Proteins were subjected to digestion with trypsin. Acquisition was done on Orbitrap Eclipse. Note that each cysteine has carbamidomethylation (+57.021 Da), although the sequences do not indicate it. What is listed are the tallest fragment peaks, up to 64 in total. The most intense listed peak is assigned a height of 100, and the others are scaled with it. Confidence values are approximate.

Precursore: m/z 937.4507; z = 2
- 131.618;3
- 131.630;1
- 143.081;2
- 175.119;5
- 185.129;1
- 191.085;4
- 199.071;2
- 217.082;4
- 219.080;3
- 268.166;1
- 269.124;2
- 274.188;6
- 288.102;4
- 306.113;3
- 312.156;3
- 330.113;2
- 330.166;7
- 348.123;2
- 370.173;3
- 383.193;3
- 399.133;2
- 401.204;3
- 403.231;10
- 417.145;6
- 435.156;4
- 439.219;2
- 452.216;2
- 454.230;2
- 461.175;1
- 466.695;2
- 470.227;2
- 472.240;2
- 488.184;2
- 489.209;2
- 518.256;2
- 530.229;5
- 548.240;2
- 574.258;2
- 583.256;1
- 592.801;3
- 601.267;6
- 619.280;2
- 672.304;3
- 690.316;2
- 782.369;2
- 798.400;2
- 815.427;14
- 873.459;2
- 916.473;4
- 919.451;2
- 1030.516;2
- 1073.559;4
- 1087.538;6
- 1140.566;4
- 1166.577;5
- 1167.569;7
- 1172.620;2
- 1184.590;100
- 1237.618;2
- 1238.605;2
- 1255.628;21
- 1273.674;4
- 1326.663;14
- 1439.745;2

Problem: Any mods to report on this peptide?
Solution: No.

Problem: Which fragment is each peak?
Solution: y1 +R at 175.119; y2 +V at 274.188; y3 +E at 403.231; y4 +D at 518.256; y7 +PSL at 815.427; y8 +T at 916.473; y9 +N at 1030.516; y10 +G at 1087.538; y11 +P at 1184.590; y11^2 at 592.801; y12 +A at 1255.628; y13 +A at 1326.663; y14 +L at 1439.745; b2 +SM at 219.080; b3 +S at 306.113; b4 +E at 435.156; b5 +L at 548.240; b6 +A at 619.280; b7 +A at 690.316; y7-17 at 798.400; y11-18 at 1166.577; y11-17 at 1167.569; y12-18 at 1237.618; y12-17 at 1238.605; b3-18 at 288.102; b4-18 at 417.145; b5-18 at 530.229; b6-18 at 601.267; b7-18 at 672.304; a2 at 191.085; internal-AA at 143.081; internal-LA at 185.129; internal-SE-18 at 199.071; internal-SE at 217.082; internal-PGN at 269.124; internal-SEL-18 at 312.156; internal-MSE-18 at 330.113; internal-SEL at 330.166; internal-MSE at 348.123; internal-PGNT at 370.173; internal-SELA at 401.204

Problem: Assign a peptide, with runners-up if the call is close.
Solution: SMSELAAPGNTPSLDEVR
P(correct): 0.99
Next best: none

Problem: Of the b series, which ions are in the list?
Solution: b2, b3, b4, b5, b6 and b7.